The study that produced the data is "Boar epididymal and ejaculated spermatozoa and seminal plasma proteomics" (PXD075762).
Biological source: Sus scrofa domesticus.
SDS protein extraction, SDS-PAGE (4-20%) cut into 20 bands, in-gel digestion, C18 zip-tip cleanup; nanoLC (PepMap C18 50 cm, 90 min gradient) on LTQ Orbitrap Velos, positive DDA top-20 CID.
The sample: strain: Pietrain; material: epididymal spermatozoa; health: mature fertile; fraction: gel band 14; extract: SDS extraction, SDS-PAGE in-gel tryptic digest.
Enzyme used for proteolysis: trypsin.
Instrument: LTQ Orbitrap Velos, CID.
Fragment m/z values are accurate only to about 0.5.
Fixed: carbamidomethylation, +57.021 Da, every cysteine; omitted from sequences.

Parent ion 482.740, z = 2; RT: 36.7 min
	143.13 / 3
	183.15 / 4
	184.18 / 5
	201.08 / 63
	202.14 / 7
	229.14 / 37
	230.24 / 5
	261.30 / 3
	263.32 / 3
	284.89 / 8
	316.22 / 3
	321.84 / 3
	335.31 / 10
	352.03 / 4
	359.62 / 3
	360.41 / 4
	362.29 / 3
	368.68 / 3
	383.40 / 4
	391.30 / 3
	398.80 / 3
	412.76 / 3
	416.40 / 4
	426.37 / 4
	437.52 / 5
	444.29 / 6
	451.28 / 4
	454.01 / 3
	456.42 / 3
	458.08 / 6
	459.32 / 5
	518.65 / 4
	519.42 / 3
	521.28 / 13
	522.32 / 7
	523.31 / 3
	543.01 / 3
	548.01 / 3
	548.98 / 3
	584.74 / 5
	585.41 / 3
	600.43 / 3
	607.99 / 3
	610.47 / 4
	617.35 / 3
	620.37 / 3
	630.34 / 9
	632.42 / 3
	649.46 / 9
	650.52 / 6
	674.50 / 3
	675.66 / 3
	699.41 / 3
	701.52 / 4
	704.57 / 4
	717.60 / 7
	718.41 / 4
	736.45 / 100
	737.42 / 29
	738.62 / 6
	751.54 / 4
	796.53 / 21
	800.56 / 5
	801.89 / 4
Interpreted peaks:
335.31 → y3 +STK
521.28 → y4 +W
649.46 → y5 +Q
736.45 → y6 +S
229.14 → b2 +DI
316.22 → b3 +S
444.29 → b4 +Q
630.34 → b5 +W
632.42 → y5-NH3
426.37 → b4-H2O
699.41 → b6-H2O
201.08 → a2
737.42 → y6 13C
Putative peptide: DISQWSTK [99%]
PTMs: none; Calculated monoisotopic mass: 963.4662 Da; Intensity explained: 57%; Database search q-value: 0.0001; Observed mass: 963.465 Da